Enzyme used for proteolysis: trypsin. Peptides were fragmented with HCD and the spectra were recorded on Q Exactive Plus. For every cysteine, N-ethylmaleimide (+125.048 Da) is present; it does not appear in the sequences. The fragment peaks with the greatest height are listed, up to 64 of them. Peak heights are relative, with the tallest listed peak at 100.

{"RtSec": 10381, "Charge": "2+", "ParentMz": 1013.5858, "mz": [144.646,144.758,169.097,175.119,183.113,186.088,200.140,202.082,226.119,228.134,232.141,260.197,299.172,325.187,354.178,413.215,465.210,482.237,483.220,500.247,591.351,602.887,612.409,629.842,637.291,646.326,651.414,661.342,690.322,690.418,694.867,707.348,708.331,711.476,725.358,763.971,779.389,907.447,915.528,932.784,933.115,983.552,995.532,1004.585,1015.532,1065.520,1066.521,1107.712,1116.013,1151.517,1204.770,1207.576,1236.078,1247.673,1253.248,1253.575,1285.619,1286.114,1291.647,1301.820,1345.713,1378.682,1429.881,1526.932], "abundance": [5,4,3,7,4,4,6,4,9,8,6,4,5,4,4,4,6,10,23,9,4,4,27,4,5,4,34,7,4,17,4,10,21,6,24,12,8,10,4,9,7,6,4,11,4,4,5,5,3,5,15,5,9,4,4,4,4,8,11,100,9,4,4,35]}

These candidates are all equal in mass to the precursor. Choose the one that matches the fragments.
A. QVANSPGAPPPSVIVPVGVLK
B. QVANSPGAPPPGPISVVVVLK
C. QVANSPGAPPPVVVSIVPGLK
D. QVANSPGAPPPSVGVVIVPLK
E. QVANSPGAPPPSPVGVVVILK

Option A, QVANSPGAPPPSVIVPVGVLK. Per candidate, the matched b and y ions number 16 for A, 14 for B, 14 for C, 14 for D and 14 for E.

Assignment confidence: firm, 99%
Ions assigned:
m/z 169.097: int. AP
m/z 186.088: int. AN
m/z 200.140: a2
m/z 202.082: int. NS
m/z 226.119: int. PGA
m/z 228.134: b2
m/z 260.197: y2
m/z 299.172: b3
m/z 413.215: b4
m/z 482.237: b5-H2O
m/z 483.220: b5-NH3
m/z 500.247: b5
m/z 591.351: int. PPPSVI
m/z 602.887: y12^2
m/z 612.409: y6
m/z 637.291: b7-NH3
m/z 651.414: y13^2
m/z 707.348: b8-H2O
m/z 708.331: b8-NH3
m/z 711.476: y7
m/z 725.358: b8
m/z 763.971: y16^2
m/z 1004.585: precursor-H2O^2
m/z 1107.712: y11
m/z 1204.770: y12
m/z 1301.820: y13
m/z 1429.881: y15
m/z 1526.932: y16